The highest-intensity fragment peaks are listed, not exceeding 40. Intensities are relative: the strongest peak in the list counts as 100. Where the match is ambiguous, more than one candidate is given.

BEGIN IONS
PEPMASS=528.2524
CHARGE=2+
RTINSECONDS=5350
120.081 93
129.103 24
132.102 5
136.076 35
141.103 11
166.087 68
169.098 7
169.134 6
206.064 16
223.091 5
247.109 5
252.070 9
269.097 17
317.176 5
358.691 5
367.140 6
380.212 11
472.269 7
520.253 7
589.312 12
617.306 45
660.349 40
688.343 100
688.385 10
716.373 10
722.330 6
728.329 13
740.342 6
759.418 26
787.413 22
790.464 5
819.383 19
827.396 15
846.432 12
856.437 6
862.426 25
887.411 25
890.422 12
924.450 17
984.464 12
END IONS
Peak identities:
166.087 → y1 +F
269.097 → y2 +C
740.342 → y6
887.411 → y7 +F
984.464 → y8 +P
169.098 → b2 +AP
472.269 → b4 +FR
688.343 → b6 +SE
787.413 → b7 +V
890.422 → b8 +C
722.330 → y6-H2O
141.103 → a2
660.349 → a6
759.418 → a7
862.426 → a8
520.253 → internal FRSE
617.306 → internal PFRSE
716.373 → internal PFRSEV
120.081 → F immonium
Proposed peptides: {"APFRSEVCF": "high, 99%"}
Mods: none
Formula: C48H70N12O13S
Precursor mass error: -0.3 ppm
Explained intensity: 69%
Backbone bonds with an ion: 7 of 8
Organism: Homo sapiens
Neutral mass: 1054.490 Da

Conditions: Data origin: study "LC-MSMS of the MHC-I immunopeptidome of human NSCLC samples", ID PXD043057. The sample is from Homo sapiens. The sample: material: lung tumor tissue; clinical group: non-small cell lung carcinoma; extract: MHC class I immunoprecipitation (W6/32), eluted peptides. Protease digestion: not performed. Data were collected on orbitrap.